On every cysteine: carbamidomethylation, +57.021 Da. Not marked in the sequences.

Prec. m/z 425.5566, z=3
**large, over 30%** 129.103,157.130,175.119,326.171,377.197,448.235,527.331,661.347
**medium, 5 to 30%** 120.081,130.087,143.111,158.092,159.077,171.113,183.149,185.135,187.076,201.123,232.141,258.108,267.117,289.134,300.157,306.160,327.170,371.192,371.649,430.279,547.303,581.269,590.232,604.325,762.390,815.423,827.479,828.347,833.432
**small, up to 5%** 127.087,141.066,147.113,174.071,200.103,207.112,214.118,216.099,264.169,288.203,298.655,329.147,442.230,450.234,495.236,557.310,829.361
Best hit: ALDAAATGGVAAMR
Confidence: almost certain, 99%
Monoisotopic mass: 1273.6449 Da | Precursor mass error: +2.4 ppm | Share of listed intensity explained: 44% | Bond coverage: 11 of 13 | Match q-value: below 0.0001
Assignments:
y1-NH3: 158.092
y1: 175.119
internal AAA: 214.118
internal TGG: 216.099
internal DAA: 258.108
y2-NH3: 289.134
b3: 300.157
y2: 306.160
internal DAAA: 329.147
b4: 371.192
y3: 377.197
b5: 442.230
y4: 448.235
y5: 547.303
y6: 604.325
y7: 661.347
y8: 762.390
y9-H2O: 815.423
y9: 833.432

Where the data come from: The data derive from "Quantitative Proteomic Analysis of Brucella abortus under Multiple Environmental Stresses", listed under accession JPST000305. Species of origin: Brucella abortus. Conditions of this sample: strain: 104-M; material: cells. Protease used: trypsin. Spectra were acquired on Q Exactive.